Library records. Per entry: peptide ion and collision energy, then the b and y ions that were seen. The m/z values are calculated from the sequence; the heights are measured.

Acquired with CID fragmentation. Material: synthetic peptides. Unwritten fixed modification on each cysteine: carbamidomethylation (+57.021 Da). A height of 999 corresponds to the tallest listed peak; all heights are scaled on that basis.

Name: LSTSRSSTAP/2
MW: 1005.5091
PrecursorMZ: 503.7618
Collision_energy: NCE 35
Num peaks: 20
187.108 53 y2
201.123 29 b2
288.155 18 y3
302.171 6 b3
309.664 1 y6++
353.180 7 y7++
375.187 16 y4
389.203 13 b4
403.704 54 y8++
446.230 280 b9++
462.219 23 y5
545.304 34 b5
618.321 26 y6
632.336 34 b6
705.353 46 y7
719.368 36 b7
806.400 124 y8
820.416 163 b8
891.453 999 b9
893.432 37 y9

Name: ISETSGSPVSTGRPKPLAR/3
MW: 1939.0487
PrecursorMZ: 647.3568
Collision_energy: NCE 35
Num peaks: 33
201.123 36 b2
228.650 1 y4++
246.156 1 y2
330.166 19 b3
341.224 3 y6++
359.240 2 y3
419.275 4 y7++
431.214 61 b4
456.293 12 y4
498.309 18 y9++
518.246 29 b5
541.825 28 y10++
575.267 452 b6
584.388 11 y5
591.359 16 y11++
639.886 415 y12++
662.299 11 b7
681.441 18 y6
683.402 209 y13++
742.889 5 b15++
755.428 999 y15++
791.415 1 b16++
837.542 3 y7
858.420 4 b9
883.476 14 b18++
894.563 1 y8
945.452 2 b10
995.611 1 y9
1046.500 2 b11
1082.643 1 y10
1103.521 1 b12
1181.711 4 y11
1259.623 2 b13

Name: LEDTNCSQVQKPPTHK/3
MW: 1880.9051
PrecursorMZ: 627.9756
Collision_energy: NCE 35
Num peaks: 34
193.113 1 y3++
243.134 60 b2
284.172 2 y2
290.166 2 y5++
354.214 5 y6++
358.161 17 b3
385.219 2 y3
418.243 4 y7++
459.209 14 b4
467.777 12 y8++
482.272 4 y4
531.806 6 y9++
573.251 33 b5
575.322 41 y10++
579.325 63 y5
652.301 2 b11++
655.338 56 y11++
700.827 3 b12++
707.420 11 y6
712.359 91 y12++
733.282 8 b6
749.354 26 b13++
762.883 125 y13++
820.396 999 y14++
835.478 8 y7
868.407 23 b15++
884.918 120 y15++
934.547 4 y8
948.373 4 b8
1047.441 3 b9
1062.605 3 y9
1149.637 1 y10
1175.500 6 b10
1303.595 1 b11

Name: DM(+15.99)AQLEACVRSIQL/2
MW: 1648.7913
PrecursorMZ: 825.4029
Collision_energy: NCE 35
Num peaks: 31
260.160 84 y2
263.070 31 b2
334.107 21 b3
373.245 29 y3
438.242 11 y7++
460.277 28 y4
462.165 85 b4
538.282 26 y9++
575.249 114 b5
595.768 55 b10++
616.378 381 y5
639.284 105 b11++
694.372 435 y12++
695.826 306 b12++
704.292 192 b6
715.446 111 y6
759.856 999 b13++
767.889 92 y13++
775.329 140 b7
875.477 157 y7
935.360 74 b8
946.514 215 y8
1034.428 165 b9
1075.556 207 y9
1188.641 101 y10
1190.529 111 b10
1277.561 47 b11
1316.699 20 y11
1387.736 18 y12
1390.645 391 b12
1518.704 1 b13

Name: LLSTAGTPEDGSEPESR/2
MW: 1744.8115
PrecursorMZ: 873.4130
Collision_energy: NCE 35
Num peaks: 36
262.151 40 y2
314.207 14 b3
391.194 3 y3
415.255 5 b4
486.292 54 b5
488.246 360 y4
503.210 10 y9++
543.314 28 b6
551.736 54 y10++
602.260 13 y11++
617.289 79 y5
630.771 19 y12++
644.361 133 b7
666.289 7 y13++
704.321 36 y6
716.813 63 y14++
741.414 17 b8
760.329 193 y15++
761.342 191 y7
816.871 53 y16++
870.457 1 b9
876.369 11 y8
985.484 54 b10
1005.412 31 y9
1042.505 203 b11
1102.465 999 y10
1129.537 14 b12
1203.512 101 y11
1258.580 132 b13
1260.534 302 y12
1331.571 123 y13
1355.633 7 b14
1432.619 20 y14
1484.675 31 b15
1519.651 38 y15
1571.707 5 b16

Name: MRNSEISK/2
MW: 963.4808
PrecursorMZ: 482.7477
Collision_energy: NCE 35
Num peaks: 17
147.113 141 y1
234.145 324 y2
245.116 50 b4++
282.155 23 y5++
288.149 34 b2
347.229 323 y3
366.179 82 b6++
402.192 141 b3
409.695 122 b7++
417.227 122 y7++
476.271 999 y4
489.224 55 b4
563.304 49 y5
618.266 904 b5
677.346 110 y6
731.350 835 b6
818.383 553 b7

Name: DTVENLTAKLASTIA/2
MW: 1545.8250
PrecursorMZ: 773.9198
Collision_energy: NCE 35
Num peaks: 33
217.082 2 b2
304.187 29 y3
316.150 15 b3
352.221 4 y7++
387.740 6 y8++
391.219 94 y4
438.263 3 y9++
445.193 30 b4
462.256 21 y5
486.753 29 b9++
543.295 55 b10++
551.827 19 y11++
559.236 31 b5
575.340 30 y6
578.814 195 b11++
616.348 49 y12++
622.330 67 b12++
672.320 393 b6
672.854 393 b13++
703.435 136 y7
716.406 115 y14++
729.396 999 b14++
844.405 77 b8
875.520 95 y9
972.500 68 b9
988.604 62 y10
1085.584 112 b10
1102.647 24 y11
1156.621 453 b11
1231.689 23 y12
1243.653 80 b12
1330.758 79 y13
1344.701 83 b13

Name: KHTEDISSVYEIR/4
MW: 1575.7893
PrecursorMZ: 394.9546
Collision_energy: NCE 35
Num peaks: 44
123.074 1 b3+++
144.605 4 y2++
166.089 6 b4+++
175.119 68 y1
184.108 5 b3++
204.431 4 b5+++
209.126 26 y3++
242.126 6 b6+++
248.629 14 b4++
266.161 23 b2
271.136 6 b7+++
288.203 195 y2
290.658 929 y4++
300.147 73 b8+++
306.143 17 b5++
333.170 133 b9+++
340.192 49 y5++
362.685 131 b6++
367.209 85 b3
383.708 80 y6++
387.524 74 b10+++
406.201 23 b7++
417.246 568 y3
427.224 14 y7++
430.538 180 b11+++
449.717 614 b8++
468.233 64 b12+++
483.572 27 y12+++
483.766 27 y8++
496.251 20 b4
499.251 999 b9++
541.280 9 y9++
580.309 855 y4
611.278 4 b5
645.304 33 b11++
656.325 5 y11++
679.377 8 y5
701.846 4 b12++
724.362 3 b6
766.409 1 y6
811.394 5 b7
853.441 1 y7
898.427 11 b8
997.495 1 b9

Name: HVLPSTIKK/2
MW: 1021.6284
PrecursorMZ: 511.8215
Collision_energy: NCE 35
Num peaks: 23
147.113 32 y1
224.139 7 b4++
237.135 467 b2
245.173 11 y4++
267.655 1 b5++
275.208 53 y2
318.179 3 b6++
337.216 8 y6++
350.219 113 b3
374.721 12 b7++
388.292 27 y3
393.758 9 y7++
443.292 54 y8++
447.271 186 b4
489.340 164 y4
534.303 13 b5
576.372 17 y5
635.351 55 b6
673.424 435 y6
748.435 238 b7
786.508 999 y7
876.530 241 b8
885.577 123 y8

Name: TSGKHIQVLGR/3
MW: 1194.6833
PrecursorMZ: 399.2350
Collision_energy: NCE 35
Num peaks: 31
173.116 17 y3++
175.119 17 y1
187.605 3 b4++
189.087 138 b2
222.650 8 y4++
232.140 122 y2
246.108 2 b3
256.135 10 b5++
286.679 28 y5++
312.677 53 b6++
343.221 171 y6++
345.224 335 y3
374.203 32 b4
376.706 227 b7++
411.751 291 y7++
426.240 78 b8++
444.293 614 y4
475.798 66 y8++
482.782 44 b9++
504.309 999 y9++
511.262 112 b5
511.293 112 b10++
547.825 433 y10++
572.352 254 y5
624.346 63 b6
685.436 62 y6
752.405 11 b7
822.494 51 y7
851.473 4 b8
950.589 1 y8
964.557 1 b9

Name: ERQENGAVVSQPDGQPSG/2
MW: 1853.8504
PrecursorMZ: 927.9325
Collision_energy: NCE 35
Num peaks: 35
260.124 20 y3
286.151 6 b2
388.183 6 y4
414.210 6 b3
445.204 15 y5
492.249 1 b9++
535.765 2 b10++
543.252 26 b4
560.231 8 y6
648.321 3 b12++
657.284 999 y7
657.295 999 b5
714.317 18 b6
734.345 9 b14++
785.342 265 y8
785.354 265 b7
798.374 195 b15++
846.900 23 b16++
872.374 513 y9
884.422 376 b8
890.416 75 b17++
971.443 287 y10
983.490 559 b9
1070.511 267 y11
1070.522 267 b10
1141.548 11 y12
1198.570 846 y13
1198.581 846 b11
1295.634 5 b12
1312.613 22 y14
1410.661 69 b13
1441.655 3 y15
1467.682 14 b14
1569.714 14 y16
1595.741 279 b15

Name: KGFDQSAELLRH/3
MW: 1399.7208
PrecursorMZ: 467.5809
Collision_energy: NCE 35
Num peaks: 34
156.077 190 y1
167.100 1 b3++
186.124 6 b2
213.135 31 y3++
269.677 208 y4++
288.642 45 b5++
312.178 193 y2
332.158 34 b6++
333.192 15 b3
334.198 102 y5++
367.677 16 b7++
369.716 108 y6++
413.233 57 y7++
425.262 567 y3
432.198 60 b8++
448.219 124 b4
477.262 78 y8++
488.740 10 b9++
534.775 58 y9++
538.346 482 y4
545.282 2 b10++
576.278 67 b5
608.309 114 y10++
623.333 999 b11++
636.820 740 y11++
663.310 146 b6
667.389 443 y5
734.347 158 b7
738.426 87 y6
825.458 32 y7
863.389 222 b8
976.473 49 b9
1068.543 3 y9
1089.557 8 b10

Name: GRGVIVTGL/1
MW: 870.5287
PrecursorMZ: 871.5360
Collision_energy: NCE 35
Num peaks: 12
271.151 75 b3
290.171 186 y3
370.220 203 b4
389.239 186 y4
483.304 428 b5
502.324 124 y5
582.372 585 b6
601.392 11 y6
658.413 14 y7
683.420 540 b7
740.441 999 b8
814.515 155 y8